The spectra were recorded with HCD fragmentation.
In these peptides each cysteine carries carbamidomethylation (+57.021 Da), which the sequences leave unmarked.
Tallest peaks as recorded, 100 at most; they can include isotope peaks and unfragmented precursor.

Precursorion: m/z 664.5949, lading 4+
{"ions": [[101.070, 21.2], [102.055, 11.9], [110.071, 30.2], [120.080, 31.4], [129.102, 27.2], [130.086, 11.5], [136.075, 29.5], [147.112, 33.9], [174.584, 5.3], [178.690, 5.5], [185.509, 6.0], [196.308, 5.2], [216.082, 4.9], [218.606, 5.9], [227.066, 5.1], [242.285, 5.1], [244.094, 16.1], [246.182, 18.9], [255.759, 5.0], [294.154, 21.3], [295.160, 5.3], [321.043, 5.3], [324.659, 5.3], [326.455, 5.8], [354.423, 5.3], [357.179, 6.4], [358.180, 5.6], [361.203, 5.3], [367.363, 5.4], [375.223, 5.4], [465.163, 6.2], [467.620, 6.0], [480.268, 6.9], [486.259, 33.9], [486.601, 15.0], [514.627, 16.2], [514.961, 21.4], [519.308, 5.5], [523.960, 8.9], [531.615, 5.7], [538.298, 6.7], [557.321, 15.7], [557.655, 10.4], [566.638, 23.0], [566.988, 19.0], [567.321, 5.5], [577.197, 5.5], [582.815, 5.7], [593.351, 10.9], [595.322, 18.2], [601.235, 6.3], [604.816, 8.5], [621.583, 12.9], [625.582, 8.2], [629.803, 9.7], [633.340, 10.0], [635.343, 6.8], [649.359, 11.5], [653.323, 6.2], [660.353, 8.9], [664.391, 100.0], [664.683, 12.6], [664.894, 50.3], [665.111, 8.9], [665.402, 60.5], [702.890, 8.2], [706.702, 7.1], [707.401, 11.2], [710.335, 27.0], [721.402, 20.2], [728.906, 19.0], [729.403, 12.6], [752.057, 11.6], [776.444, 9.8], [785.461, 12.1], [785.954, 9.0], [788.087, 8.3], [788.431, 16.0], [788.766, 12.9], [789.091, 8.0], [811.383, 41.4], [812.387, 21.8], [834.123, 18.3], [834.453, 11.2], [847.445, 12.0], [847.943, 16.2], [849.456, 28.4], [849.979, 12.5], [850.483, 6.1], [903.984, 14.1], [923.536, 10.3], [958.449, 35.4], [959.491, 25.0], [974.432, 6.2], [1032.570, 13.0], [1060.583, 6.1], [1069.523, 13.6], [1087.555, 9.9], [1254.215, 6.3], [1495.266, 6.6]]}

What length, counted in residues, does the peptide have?
23 residues.

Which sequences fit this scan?
* GVHSIVQQLHRNSIQFTDGYEVK	firm

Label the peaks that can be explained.
y7	811.38
y8	958.45
b13^3	486.26
y1	147.11
Imm-F	120.08
Imm-H	110.07
Imm-Y	136.08
b8	849.46
a2	129.10
y6	710.34
y16-NH3^2	959.49
b15^3	566.64
y7 13C	812.39
b3	294.15
Imm-Q	101.07
b7	721.40
b13^2	728.91
y2	246.18
b13^2 13C	729.40
Imm-E	102.06
y1-NH3	130.09
b17^3	649.36
b6	593.35
b14-H2O^2	776.44
b14^3	523.96
precursor-NH3^4	660.35
y20^3	788.09
b19^3	706.70
internal-DGYE	465.16
internal-RNS	358.18
y3	375.22
b7^2	361.20
b3 13C	295.16

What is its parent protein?
Ribosomal protein S6 kinase alpha-3 (RPS6KA3, P51812), residues 403 to 425.

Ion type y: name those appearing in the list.
y1, y2, y3, y6, y7, y8 and y20.

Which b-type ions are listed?
b3, b6, b7, b8, b13, b14, b15, b17 and b19.

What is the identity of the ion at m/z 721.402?
The signal at m/z 721.402 corresponds to b7, namely the first 7 residues (GVHSIVQ), charge 1+.